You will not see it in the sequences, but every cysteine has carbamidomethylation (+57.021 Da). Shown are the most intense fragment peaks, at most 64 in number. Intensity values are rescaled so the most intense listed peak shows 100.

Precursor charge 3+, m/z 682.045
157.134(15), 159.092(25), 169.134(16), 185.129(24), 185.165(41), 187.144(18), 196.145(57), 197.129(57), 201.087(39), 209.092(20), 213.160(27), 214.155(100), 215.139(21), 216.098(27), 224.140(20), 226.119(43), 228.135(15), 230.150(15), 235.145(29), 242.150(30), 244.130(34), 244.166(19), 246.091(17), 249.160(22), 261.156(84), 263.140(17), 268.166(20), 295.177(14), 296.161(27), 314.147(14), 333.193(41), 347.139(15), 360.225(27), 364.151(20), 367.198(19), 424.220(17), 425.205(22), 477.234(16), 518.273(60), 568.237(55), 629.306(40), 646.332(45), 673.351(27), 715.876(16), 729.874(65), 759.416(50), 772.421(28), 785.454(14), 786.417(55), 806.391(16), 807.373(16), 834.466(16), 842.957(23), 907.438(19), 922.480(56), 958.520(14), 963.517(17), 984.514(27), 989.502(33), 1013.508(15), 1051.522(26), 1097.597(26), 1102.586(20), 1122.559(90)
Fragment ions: 261.156 (y2), 360.225 (y3), 785.454 (y15^2), 958.520 (y18^2), 230.150 (b2), 729.874 (b14^2), 786.417 (b15^2), 842.957 (b16^2), 244.130 (y2-NH3)
Ranked matches:
#1 KTNMITEAVRGEGAILVNK: 90%
Calculated mass: 2043.1147 Da
Intensity explained: 17%
Backbone bonds with an ion: 7 of 18
Protein's organism: Fusobacterium nucleatum
Likely also present: QIAEYIQGQWK [z=2] - 242.150 (b2), 333.193 (y2), 518.273 (y4), 646.332 (y5), 759.416 (y6), 922.480 (y7), 1051.522 (y8), 1122.559 (y9)

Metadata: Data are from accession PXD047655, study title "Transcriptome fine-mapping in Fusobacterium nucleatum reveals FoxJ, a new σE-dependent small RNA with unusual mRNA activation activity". This sample is of Fusobacterium nucleatum subsp. nucleatum ATCC 23726 origin. Recorded for this sample: strain: ATCC 23726; material: cells; genome: NZ_CP028109.1. Enzyme used for proteolysis: trypsin. MS instrument: Orbitrap Fusion | fragmentation: HCD.